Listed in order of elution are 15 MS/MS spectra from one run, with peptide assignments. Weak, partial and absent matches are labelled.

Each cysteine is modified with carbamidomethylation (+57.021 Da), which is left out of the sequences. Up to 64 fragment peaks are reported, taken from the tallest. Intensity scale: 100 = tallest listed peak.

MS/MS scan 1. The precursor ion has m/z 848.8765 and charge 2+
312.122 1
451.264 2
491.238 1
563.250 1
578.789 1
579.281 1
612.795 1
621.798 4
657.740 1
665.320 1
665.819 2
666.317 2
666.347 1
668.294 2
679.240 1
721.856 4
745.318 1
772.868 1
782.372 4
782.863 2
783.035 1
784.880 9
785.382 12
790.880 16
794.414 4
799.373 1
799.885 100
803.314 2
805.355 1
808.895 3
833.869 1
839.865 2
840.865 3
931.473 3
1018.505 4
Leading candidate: SS[Phospho]LSSHSHQSQIYR [50%]; alternatively S[Phospho]SLSSHSHQSQIYR [50%]
Positional isomers that this scan does not fully resolve.
Species: Homo sapiens
Annotated peaks (best match): [(451.264, "y3"), (666.347, "y5"), (794.414, "y6"), (931.473, "y7"), (1018.505, "y8"), (621.798, "y10^2"), (665.320, "y11^2"), (721.856, "y12^2"), (805.355, "y13^2"), (679.240, "b6"), (612.795, "y10-H2O^2"), (668.294, "b7-H3PO4"), (799.885, "precursor-H3PO4^2"), (839.865, "precursor-H2O^2")]

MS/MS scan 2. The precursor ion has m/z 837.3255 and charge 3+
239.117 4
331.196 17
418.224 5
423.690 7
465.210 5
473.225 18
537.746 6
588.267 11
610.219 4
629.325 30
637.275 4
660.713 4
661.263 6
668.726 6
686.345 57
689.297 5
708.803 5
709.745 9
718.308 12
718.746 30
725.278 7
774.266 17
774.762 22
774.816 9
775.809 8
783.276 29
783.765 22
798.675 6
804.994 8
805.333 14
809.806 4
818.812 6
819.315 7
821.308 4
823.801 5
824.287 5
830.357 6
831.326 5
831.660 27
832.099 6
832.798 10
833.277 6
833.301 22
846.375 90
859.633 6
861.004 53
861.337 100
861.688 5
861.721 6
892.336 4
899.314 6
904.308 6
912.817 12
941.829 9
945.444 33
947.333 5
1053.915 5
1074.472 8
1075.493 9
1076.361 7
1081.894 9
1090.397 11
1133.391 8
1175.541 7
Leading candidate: HT[Phospho]PNTSDNEGSDTEVCGPNSPSK [35%]; alternatively HTPNTS[Phospho]DNEGSDTEVCGPNSPSK [35%]; alternatively HTPNT[Phospho]SDNEGSDTEVCGPNSPSK [25%]
Positional isomers that this scan does not fully resolve.
Species: Homo sapiens
Annotated peaks (best match): [(331.196, "y3"), (418.224, "y4"), (629.325, "y6"), (686.345, "y7"), (846.375, "y8"), (423.690, "y8^2"), (945.444, "y9"), (473.225, "y9^2"), (1074.472, "y10"), (537.746, "y10^2"), (1175.541, "y11"), (588.267, "y11^2"), (689.297, "y13^2"), (833.277, "b7"), (947.333, "b8"), (1076.361, "b9"), (1133.391, "b10"), (718.746, "b13^2"), (783.276, "b14^2"), (832.798, "b15^2"), (912.817, "b16^2"), (1090.397, "b20^2"), (637.275, "y12-NH3^2"), (708.803, "y14-H2O^2"), (830.357, "y16-H2O^2"), (709.745, "b13-H2O^2"), (774.266, "b14-H2O^2"), (774.762, "b14-NH3^2"), (823.801, "b15-H2O^2"), (824.287, "b15-NH3^2"), (904.308, "b16-NH3^2"), (892.336, "b17-H3PO4^2"), (1081.894, "b20-NH3^2"), (831.326, "precursor-H2O^3"), (831.660, "precursor-NH3^3")]

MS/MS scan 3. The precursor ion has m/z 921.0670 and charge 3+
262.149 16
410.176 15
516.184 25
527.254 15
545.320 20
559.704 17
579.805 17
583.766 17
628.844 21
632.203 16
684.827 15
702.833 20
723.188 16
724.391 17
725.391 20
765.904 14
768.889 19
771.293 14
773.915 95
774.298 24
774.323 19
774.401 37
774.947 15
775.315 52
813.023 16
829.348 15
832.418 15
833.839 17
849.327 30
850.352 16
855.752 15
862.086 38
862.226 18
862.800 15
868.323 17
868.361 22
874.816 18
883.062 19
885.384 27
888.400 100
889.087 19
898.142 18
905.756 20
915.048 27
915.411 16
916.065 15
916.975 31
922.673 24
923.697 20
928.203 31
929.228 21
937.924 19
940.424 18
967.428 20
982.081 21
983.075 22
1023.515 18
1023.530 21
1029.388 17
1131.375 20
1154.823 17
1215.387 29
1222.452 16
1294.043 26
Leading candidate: S[Phospho]HSGTS[Phospho]PDNTAPPPPPPRPQPSHSR [50%]; alternatively S[Phospho]HS[Phospho]GTSPDNTAPPPPPPRPQPSHSR [20%]; alternatively S[Phospho]HSGT[Phospho]SPDNTAPPPPPPRPQPSHSR [10%]; alternatively SHS[Phospho]GTS[Phospho]PDNTAPPPPPPRPQPSHSR [5%]; alternatively none of these [15%]
Positional isomers that this scan does not fully resolve.
Species: Homo sapiens
Annotated peaks (best match): [(262.149, "y2"), (579.805, "y10^2"), (725.391, "y13^2"), (773.915, "y14^2"), (916.975, "y17^2"), (929.228, "b8"), (1215.387, "b11"), (1294.043, "b24^2"), (850.352, "b17-H3PO4^2"), (888.400, "precursor-H3PO4^3"), (915.048, "precursor-H2O^3"), (545.320, "internal PPPPR")]

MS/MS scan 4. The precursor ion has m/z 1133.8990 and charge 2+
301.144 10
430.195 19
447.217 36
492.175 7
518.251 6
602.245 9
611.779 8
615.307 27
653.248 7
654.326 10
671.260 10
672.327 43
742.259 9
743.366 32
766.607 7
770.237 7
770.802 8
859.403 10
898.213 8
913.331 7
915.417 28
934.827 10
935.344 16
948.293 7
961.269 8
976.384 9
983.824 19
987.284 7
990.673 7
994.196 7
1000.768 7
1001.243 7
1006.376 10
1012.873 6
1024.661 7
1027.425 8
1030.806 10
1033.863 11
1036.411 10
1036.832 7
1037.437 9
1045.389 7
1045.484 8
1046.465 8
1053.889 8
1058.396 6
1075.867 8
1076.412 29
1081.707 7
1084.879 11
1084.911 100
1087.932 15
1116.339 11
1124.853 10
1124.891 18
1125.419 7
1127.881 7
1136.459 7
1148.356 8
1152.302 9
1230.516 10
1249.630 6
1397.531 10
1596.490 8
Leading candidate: NSVEGDS[Phospho]TS[Phospho]DAEGDAGPAGQDK [65%]; alternatively NSVEGDS[Phospho]T[Phospho]SDAEGDAGPAGQDK [15%]; alternatively NSVEGDST[Phospho]S[Phospho]DAEGDAGPAGQDK [15%]
Positional isomers that this scan does not fully resolve.
Species: Homo sapiens
Annotated peaks (best match): [(447.217, "y4"), (518.251, "y5"), (615.307, "y6"), (672.327, "y7"), (743.366, "y8"), (915.417, "y10"), (1230.516, "y13"), (1397.531, "y14"), (983.824, "y19^2"), (430.195, "b4"), (602.245, "b6"), (1152.302, "b10"), (654.326, "y7-H2O"), (1027.425, "y11-NH3"), (934.827, "y19-H3PO4^2"), (671.260, "b7-H3PO4"), (1084.911, "precursor-H3PO4^2"), (1124.891, "precursor-H2O^2")]

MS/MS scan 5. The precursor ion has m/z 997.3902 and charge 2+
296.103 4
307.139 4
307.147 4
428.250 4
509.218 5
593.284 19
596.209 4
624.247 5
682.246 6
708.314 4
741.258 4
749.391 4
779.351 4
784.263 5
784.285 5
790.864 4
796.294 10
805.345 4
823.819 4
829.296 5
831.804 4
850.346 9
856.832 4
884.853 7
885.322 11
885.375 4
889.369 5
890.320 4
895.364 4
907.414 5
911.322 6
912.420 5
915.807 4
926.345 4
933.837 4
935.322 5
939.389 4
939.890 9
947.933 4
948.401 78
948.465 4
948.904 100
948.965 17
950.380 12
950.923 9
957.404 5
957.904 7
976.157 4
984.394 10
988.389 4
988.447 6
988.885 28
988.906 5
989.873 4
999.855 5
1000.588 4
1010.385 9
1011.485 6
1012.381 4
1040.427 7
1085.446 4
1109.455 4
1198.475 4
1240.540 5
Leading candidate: KGSS[Phospho]NNQDVVTCDMACK [60%]; alternatively KGS[Phospho]SNNQDVVTCDMACK [40%]
Positional isomers that this scan does not fully resolve.
Species: Homo sapiens
Annotated peaks (best match): [(307.147, "y2"), (509.218, "y4"), (624.247, "y5"), (784.285, "y6"), (885.322, "y7"), (984.394, "y8"), (1198.475, "y10"), (796.294, "b7"), (911.322, "b8"), (1010.385, "b9"), (1109.455, "b10"), (912.420, "b9-H3PO4"), (1011.485, "b10-H3PO4"), (948.401, "precursor-H3PO4^2"), (988.389, "precursor-H2O^2"), (988.885, "precursor-NH3^2"), (948.904, "precursor-H3PO4^2 iso1")]

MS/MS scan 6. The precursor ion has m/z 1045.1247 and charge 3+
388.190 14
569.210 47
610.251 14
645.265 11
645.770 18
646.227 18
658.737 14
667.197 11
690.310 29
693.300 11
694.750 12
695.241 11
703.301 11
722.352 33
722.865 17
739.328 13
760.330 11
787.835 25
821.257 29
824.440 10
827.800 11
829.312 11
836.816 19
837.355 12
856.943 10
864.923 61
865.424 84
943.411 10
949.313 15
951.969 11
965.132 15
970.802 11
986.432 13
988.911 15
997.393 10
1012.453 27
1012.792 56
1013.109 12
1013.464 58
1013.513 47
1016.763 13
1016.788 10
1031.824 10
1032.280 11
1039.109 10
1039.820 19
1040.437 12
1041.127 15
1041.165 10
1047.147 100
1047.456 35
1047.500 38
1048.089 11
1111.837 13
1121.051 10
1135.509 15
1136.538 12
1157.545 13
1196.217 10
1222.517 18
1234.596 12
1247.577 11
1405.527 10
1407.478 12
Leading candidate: S[Phospho]HMSGSPGPGGSNTAPSTPVIGGSDKPGMEEK [35%]; alternatively SHMSGS[Phospho]PGPGGSNTAPSTPVIGGSDKPGMEEK [15%]; alternatively SHMS[Phospho]GSPGPGGSNTAPSTPVIGGSDKPGMEEK [10%]; alternatively none of these [40%]
Positional isomers that this scan does not fully resolve.
Annotated peaks (best match): [(690.310, "y6"), (1247.577, "y12"), (722.352, "y14^2"), (864.923, "y17^2"), (667.197, "b6"), (821.257, "b8"), (1405.527, "b15"), (1222.517, "b26^2"), (569.210, "b6-H3PO4"), (658.737, "b14-H2O^2"), (694.750, "b15-NH3^2"), (836.816, "b18-H2O^2"), (1012.453, "precursor-H3PO4^3"), (1039.109, "precursor-H2O^3"), (865.424, "y17^2 iso1"), (1012.792, "precursor-H3PO4^3 iso1")]

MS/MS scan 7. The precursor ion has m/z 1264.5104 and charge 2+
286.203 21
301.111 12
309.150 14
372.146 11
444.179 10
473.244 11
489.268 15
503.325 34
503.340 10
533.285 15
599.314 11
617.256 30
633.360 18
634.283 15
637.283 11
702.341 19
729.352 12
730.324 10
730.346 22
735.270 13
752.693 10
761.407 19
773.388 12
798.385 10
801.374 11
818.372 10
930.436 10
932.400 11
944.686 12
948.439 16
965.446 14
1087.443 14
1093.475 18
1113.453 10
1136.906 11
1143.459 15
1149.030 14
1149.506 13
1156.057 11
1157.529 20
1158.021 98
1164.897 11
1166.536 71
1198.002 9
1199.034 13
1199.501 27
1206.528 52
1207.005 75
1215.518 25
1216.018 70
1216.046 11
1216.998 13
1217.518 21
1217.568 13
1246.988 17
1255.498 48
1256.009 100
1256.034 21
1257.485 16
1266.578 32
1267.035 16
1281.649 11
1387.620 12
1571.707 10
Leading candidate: QKDFDIAEQNES[Phospho]S[Phospho]DEESLRK [90%]
Molecular formula: C97H156N28O47P2
Share of listed intensity explained: 31%
Backbone bonds with an ion: 3 of 19
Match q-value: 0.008
Species: Homo sapiens
Annotated peaks: [(503.325, "y4"), (761.407, "y6"), (634.283, "b5"), (1087.443, "y18-H3PO4^2"), (617.256, "b5-NH3"), (729.352, "b6-H2O"), (730.346, "b6-NH3"), (801.374, "b7-NH3"), (930.436, "b8-NH3"), (1387.620, "b12-H3PO4"), (1215.518, "precursor-H3PO4^2"), (1255.498, "precursor-H2O^2"), (1256.009, "precursor-NH3^2"), (1216.018, "precursor-H3PO4^2 iso1")]

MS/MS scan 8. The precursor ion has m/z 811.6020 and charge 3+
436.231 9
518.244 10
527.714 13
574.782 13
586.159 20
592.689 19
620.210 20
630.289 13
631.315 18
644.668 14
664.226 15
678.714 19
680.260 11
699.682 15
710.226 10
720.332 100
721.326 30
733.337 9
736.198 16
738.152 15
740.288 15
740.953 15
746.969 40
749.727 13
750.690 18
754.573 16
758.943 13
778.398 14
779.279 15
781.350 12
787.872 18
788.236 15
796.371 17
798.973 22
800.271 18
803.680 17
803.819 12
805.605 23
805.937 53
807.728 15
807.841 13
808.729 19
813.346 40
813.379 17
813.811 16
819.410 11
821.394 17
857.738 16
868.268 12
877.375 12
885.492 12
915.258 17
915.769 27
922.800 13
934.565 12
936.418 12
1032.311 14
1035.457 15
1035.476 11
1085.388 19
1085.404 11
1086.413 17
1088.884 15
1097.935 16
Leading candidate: EEGRCS[Phospho]S[Phospho]SDDDTDVDMEGLR [30%]; alternatively EEGRCS[Phospho]SS[Phospho]DDDTDVDMEGLR [15%]; alternatively EEGRCSS[Phospho]S[Phospho]DDDTDVDMEGLR [15%]; alternatively none of these [40%]
Positional isomers that this scan does not fully resolve.
Annotated peaks (best match): [(720.332, "y6"), (819.410, "y7"), (1035.476, "y9"), (518.244, "y9^2"), (699.682, "b11^2"), (807.728, "b13^2"), (868.268, "b7-H3PO4"), (805.605, "precursor-H2O^3"), (805.937, "precursor-NH3^3")]

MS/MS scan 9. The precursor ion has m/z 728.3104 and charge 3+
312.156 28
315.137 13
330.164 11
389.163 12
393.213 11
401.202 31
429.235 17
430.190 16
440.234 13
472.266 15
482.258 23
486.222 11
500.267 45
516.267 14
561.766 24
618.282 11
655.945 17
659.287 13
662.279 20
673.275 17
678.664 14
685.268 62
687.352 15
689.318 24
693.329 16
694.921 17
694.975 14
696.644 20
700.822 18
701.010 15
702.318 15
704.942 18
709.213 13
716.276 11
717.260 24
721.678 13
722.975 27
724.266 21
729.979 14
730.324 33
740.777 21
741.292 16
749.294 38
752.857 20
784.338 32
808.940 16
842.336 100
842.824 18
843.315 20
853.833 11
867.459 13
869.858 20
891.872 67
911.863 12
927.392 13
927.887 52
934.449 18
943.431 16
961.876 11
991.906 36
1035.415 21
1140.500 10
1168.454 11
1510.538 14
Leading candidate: LSEAVWQPEEHY[Phospho]SSSPEK [85%]; alternatively none of these [15%]
Molecular formula: C93H136N23O36P
Share of listed intensity explained: 37%
Backbone bonds with an ion: 7 of 17
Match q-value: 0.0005
Species: Homo sapiens
Annotated peaks: [(685.268, "y11^2"), (749.294, "y12^2"), (842.336, "y13^2"), (891.872, "y14^2"), (927.392, "y15^2"), (991.906, "y16^2"), (1035.415, "y17^2"), (330.164, "b3"), (401.202, "b4"), (500.267, "b5"), (740.777, "y12-NH3^2"), (312.156, "b3-H2O"), (482.258, "b5-H2O"), (853.833, "b14-NH3^2")]

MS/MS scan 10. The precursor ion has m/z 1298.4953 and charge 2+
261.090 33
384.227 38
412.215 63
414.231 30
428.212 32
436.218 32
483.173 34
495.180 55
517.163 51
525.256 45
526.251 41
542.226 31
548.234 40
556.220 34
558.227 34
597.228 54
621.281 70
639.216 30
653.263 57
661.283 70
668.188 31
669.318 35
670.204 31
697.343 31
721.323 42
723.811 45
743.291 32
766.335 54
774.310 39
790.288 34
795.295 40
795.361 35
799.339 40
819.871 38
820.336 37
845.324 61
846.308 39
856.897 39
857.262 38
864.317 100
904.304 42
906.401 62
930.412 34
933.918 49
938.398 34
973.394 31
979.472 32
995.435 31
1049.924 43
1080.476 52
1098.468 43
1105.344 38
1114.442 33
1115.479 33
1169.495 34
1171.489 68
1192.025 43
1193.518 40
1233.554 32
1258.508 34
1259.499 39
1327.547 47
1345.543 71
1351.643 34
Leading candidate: T[Phospho]LSQSS[Phospho]ESGTLSSGPPGHTMEVSC [20%]; alternatively TLS[Phospho]QSS[Phospho]ESGTLSSGPPGHTMEVSC [15%]; alternatively T[Phospho]LSQS[Phospho]SESGTLSSGPPGHTMEVSC [10%]; alternatively TLSQS[Phospho]S[Phospho]ESGTLSSGPPGHTMEVSC [5%]; alternatively none of these [50%]
Positional isomers that this scan does not fully resolve.
Annotated peaks (best match): [(1171.489, "y11"), (1258.508, "y12"), (1345.543, "y13"), (597.228, "b5"), (845.324, "y7-H2O"), (412.215, "b4-H3PO4"), (795.295, "b7-H3PO4"), (1327.547, "b13-H3PO4")]

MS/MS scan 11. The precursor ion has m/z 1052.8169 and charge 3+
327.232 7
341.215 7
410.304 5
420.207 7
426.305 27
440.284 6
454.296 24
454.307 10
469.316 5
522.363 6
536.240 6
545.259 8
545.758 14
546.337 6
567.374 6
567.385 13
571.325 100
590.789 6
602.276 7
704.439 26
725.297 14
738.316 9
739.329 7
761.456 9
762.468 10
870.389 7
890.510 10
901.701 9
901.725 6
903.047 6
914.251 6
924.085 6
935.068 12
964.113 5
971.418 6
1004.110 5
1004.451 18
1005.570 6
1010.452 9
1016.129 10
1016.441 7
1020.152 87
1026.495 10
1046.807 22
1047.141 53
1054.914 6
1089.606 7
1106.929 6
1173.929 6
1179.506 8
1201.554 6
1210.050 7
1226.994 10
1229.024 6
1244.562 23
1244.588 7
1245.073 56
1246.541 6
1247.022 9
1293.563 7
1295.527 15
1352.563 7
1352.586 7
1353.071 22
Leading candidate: LGLAVIHGEAQCTELDMDDGRHS[Phospho]PPMVK [90%]
Molecular formula: C129H211N38O46PS3
Share of listed intensity explained: 62%
Backbone bonds with an ion: 10 of 27
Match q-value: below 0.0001
Species: Homo sapiens
Annotated peaks: [(571.325, "y5"), (738.316, "y6"), (602.276, "y10^2"), (725.297, "y12^2"), (1226.994, "y21^2"), (1295.527, "y22^2"), (454.307, "b5"), (567.385, "b6"), (704.439, "b7"), (761.456, "b8"), (890.510, "b9"), (1089.606, "b11"), (1210.050, "b22^2"), (1293.563, "b23^2"), (536.240, "y9-NH3^2"), (1246.541, "y22-H3PO4^2"), (1201.554, "b22-NH3^2"), (1244.562, "b23-H3PO4^2"), (426.305, "a5"), (1020.152, "precursor-H3PO4^3"), (1046.807, "precursor-H2O^3"), (1047.141, "precursor-NH3^3"), (341.215, "internal GLAV"), (1245.073, "b23-H3PO4^2 iso1")]

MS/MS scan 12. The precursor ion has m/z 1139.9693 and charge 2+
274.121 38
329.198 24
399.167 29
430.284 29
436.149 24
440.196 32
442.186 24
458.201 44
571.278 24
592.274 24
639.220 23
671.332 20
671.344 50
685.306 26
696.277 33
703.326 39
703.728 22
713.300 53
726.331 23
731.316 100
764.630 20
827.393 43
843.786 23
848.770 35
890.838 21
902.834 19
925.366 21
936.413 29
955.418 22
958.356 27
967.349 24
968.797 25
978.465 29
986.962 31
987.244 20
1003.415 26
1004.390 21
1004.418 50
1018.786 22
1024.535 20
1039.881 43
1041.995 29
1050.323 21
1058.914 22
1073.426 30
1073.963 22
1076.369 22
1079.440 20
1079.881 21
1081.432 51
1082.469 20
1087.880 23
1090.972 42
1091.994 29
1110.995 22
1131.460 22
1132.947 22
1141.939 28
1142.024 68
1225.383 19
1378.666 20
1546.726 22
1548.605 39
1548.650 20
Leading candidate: CICPSLPYS[Phospho]PVSS[Phospho]PQSSPR [50%]; alternatively none of these [50%]
Annotated peaks: [(671.344, "y6"), (925.366, "y8"), (1548.605, "y13"), (1003.415, "y17^2"), (274.121, "b2"), (731.316, "b6"), (827.393, "y8-H3PO4"), (713.300, "b6-H2O"), (703.326, "a6"), (1090.972, "precursor-H3PO4^2"), (1131.460, "precursor-NH3^2"), (458.201, "internal ICPS")]

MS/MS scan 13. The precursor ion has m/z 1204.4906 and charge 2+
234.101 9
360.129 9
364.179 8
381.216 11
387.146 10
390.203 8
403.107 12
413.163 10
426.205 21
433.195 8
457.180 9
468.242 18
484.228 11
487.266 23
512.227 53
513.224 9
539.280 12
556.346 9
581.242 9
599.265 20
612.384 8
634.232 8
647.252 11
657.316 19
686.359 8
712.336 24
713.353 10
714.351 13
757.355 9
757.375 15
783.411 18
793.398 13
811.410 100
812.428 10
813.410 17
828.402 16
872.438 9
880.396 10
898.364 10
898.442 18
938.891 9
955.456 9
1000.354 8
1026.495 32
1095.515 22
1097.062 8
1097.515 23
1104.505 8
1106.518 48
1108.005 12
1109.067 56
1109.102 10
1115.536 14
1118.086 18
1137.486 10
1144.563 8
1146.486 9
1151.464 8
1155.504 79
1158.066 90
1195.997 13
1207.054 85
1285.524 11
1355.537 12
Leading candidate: HGSMVSLVSGAS[Phospho]GYS[Phospho]ATSTSSFK [70%]; alternatively HGSMVSLVSGASGY[Phospho]S[Phospho]ATSTSSFK [15%]; alternatively HGSMVSLVSGAS[Phospho]GY[Phospho]SATSTSSFK [10%]
Positional isomers that this scan does not fully resolve.
Species: Homo sapiens
Annotated peaks (best match): [(381.216, "y3"), (468.242, "y4"), (757.375, "y7"), (828.402, "y8"), (413.163, "b4"), (512.227, "b5"), (599.265, "b6"), (712.336, "b7"), (811.410, "b8"), (898.442, "b9"), (955.456, "b10"), (1026.495, "b11"), (1355.537, "y13-H3PO4"), (581.242, "b6-H2O"), (793.398, "b8-H2O"), (1095.515, "b12-H3PO4"), (783.411, "a8"), (1155.504, "precursor-H3PO4^2"), (1195.997, "precursor-NH3^2")]

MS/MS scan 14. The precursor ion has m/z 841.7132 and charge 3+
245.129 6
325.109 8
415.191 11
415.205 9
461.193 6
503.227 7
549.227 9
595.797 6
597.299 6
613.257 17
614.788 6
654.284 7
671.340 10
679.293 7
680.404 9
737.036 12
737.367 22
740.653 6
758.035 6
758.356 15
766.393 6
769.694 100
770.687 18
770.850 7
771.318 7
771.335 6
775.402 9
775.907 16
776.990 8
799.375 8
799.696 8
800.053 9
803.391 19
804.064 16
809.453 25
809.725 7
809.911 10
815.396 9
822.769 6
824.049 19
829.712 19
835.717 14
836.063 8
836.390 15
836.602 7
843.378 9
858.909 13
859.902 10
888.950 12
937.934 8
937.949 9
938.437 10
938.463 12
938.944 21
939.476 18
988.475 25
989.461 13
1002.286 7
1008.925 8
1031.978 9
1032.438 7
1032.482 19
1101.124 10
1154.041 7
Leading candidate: ESPFSTSASPLLSGS[Phospho]QHFDVPPR [45%]; alternatively ESPFSTSASPLLS[Phospho]GSQHFDVPPR [35%]; alternatively ESPFSTSAS[Phospho]PLLSGSQHFDVPPR [10%]
Positional isomers that this scan does not fully resolve.
Species: Homo sapiens
Annotated peaks (best match): [(815.396, "y14^2"), (858.909, "y15^2"), (937.949, "y17^2"), (988.475, "y18^2"), (1031.978, "y19^2"), (1154.041, "y21^2"), (769.694, "y21^3"), (758.356, "y13-NH3^2"), (766.393, "y14-H3PO4^2"), (809.911, "y15-H3PO4^2"), (888.950, "y17-H3PO4^2"), (939.476, "y18-H3PO4^2"), (835.717, "precursor-H2O^3"), (836.063, "precursor-NH3^3"), (836.390, "precursor-NH3^3 iso1"), (1032.482, "y19^2 iso1")]

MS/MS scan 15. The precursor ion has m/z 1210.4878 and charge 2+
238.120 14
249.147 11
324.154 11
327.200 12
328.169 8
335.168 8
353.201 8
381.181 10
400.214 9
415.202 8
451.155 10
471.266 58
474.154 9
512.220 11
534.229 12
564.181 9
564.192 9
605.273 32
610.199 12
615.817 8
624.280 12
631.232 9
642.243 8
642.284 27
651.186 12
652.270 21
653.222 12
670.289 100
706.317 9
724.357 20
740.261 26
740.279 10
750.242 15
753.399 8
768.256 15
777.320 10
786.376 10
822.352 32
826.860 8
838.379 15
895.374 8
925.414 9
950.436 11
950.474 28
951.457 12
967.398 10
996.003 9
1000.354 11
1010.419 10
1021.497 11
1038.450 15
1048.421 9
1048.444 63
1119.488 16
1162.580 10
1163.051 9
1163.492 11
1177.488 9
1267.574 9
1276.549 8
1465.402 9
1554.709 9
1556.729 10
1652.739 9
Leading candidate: S[Phospho]AMDSPVPASMFAPEPSS[Phospho]PGAAR [45%]; alternatively SAMDS[Phospho]PVPASMFAPEPSS[Phospho]PGAAR [35%]; alternatively none of these [20%]
Positional isomers that this scan does not fully resolve.
Annotated peaks (best match): [(471.266, "y5"), (822.352, "y8"), (1048.444, "y10"), (1119.488, "y11"), (1652.739, "y16"), (826.860, "y16^2"), (768.256, "b7"), (950.474, "y10-H3PO4"), (1021.497, "y11-H3PO4"), (1554.709, "y16-H3PO4"), (651.186, "b6-H2O"), (670.289, "b7-H3PO4"), (750.242, "b7-H2O"), (838.379, "b9-H3PO4"), (925.414, "b10-H3PO4"), (324.154, "internal PEP"), (605.273, "internal PASMFA")]

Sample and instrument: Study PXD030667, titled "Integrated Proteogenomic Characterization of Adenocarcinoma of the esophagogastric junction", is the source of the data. Organism: Homo sapiens. Protein digestion was performed with trypsin. These spectra were measured on autoflex.